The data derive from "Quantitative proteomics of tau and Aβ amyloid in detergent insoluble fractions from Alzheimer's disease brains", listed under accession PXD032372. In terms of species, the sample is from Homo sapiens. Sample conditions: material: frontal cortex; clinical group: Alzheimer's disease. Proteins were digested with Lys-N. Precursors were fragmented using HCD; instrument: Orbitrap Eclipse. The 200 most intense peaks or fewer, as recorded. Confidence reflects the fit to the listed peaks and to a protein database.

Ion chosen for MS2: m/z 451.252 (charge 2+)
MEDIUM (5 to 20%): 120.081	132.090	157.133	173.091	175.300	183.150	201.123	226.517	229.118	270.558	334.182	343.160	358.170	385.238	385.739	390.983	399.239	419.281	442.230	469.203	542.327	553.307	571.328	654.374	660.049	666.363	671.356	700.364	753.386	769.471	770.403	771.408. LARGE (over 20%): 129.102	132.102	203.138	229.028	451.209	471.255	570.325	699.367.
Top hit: KNDLVEAL 99%
Chemical formula: C39H68N10O14 | Theoretical neutral mass: 900.4916 Da | Intensity explained: 57% | Bond coverage: 5 of 7 | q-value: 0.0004 | Source protein: F-actin-capping protein subunit beta (CAPZB, P47756) | Residues: 259-266 | Measured neutral mass: 900.489 Da | Order not shown by the fragments: K1-D3
Marked peaks: y1 at 132.102 | y2 at 203.138 | b3 at 358.170 | b4 at 471.255 | b5 at 570.325 | b6 at 699.367 | b7 at 770.403 | b7-NH3 at 753.386 | a5 at 542.327 | int. DL-CO at 201.123 | int. DL at 229.118 | int. NDL at 343.160 | int. NDLV at 442.230 | b5 isotope at 571.328 | b7 isotope at 771.408